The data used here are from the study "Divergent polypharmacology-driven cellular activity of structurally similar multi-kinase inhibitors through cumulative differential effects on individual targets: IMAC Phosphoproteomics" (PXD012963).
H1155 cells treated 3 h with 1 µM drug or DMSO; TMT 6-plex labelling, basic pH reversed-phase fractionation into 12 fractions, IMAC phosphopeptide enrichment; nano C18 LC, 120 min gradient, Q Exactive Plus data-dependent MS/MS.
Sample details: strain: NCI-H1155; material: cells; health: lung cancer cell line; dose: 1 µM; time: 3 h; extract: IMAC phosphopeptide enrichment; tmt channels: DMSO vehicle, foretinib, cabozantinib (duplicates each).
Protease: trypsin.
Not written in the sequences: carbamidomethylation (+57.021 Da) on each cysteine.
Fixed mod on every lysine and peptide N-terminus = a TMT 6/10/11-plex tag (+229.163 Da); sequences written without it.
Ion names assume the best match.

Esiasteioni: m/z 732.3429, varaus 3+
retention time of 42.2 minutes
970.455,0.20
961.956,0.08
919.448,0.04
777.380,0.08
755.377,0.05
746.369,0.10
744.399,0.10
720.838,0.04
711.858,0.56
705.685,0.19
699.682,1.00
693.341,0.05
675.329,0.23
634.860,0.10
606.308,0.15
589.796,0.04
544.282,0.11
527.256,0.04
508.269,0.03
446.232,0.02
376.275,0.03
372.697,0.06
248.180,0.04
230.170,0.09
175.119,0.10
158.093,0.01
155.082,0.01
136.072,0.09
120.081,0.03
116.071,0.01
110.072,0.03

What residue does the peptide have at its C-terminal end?
Residue: arginine (R).

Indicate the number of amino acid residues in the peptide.
17 residues in total.

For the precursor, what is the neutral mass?
2194.007 Da. Working: subtract the proton mass 1.00728 from the m/z, then multiply by 3.

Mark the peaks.
F immonium 120.081, int(PG) 155.082, y1-NH3+ 158.093, y1+ 175.119, cleaved tag 230.170, y9++ 508.269, y5-NH3+ 527.256, y5+ 544.282, y10++ 589.796, b4+ 606.308, b5-H3PO4+ 675.329, precursor-H3PO4+++ 699.682, y12++ 711.858, b11-H3PO4++ 720.838, y7+ 744.399, y13-H3PO4++ 746.369, b12-H3PO4++ 777.380, b7-H3PO4+ 919.448, b16-H3PO4++ 961.956

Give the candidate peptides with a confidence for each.
* GGFDS(ph)PFYRDSLPGSQR - almost certain

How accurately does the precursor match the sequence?
Using the theoretical m/z of 732.3422, one obtains an error of +1.0 ppm.

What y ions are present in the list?
y1, y5, y7, y9, y10 and y12.

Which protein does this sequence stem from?
Hamartin (TSC1, Q92574), residues 501 to 517.

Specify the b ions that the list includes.
b4.